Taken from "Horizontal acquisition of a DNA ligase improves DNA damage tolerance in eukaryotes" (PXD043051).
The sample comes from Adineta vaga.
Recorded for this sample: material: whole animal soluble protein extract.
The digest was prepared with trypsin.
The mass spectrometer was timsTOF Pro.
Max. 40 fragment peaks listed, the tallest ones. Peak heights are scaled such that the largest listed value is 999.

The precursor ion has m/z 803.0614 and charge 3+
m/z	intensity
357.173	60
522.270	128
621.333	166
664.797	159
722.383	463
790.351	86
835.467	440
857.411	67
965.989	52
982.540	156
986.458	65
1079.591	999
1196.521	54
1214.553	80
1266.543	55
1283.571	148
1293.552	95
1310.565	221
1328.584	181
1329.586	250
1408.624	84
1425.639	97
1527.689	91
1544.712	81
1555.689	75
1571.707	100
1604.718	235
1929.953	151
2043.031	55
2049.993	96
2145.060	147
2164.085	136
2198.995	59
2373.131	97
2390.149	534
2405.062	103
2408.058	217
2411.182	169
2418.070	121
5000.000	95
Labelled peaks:
2164.085 → y18
357.173 → b3 +NEI
857.411 → b7
986.458 → b8 +E
1214.553 → b10 +NN
1328.584 → b11 +N
664.797 → b11++
1425.639 → b12 +P
1196.521 → b10-H2O
1310.565 → b11-H2O
1408.624 → b12-NH3
1555.689 → b13-NH3
1329.586 → b11 isotope
Rank 1: NEISLHYENNNPFLTVNNM[+15.9949]K
Certainty: 0.90
PTMs: oxidation on M19 | Chemical formula: C104H159N29O35S | Precursor mass error: +14.5 ppm | Share of listed intensity explained: 23% | Bonds covered: 7 of 19 | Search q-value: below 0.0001 | Precursor neutral mass: 2406.162 Da | Order not fixed by the main ion series: N1-E2, S4-Y7, F13-K20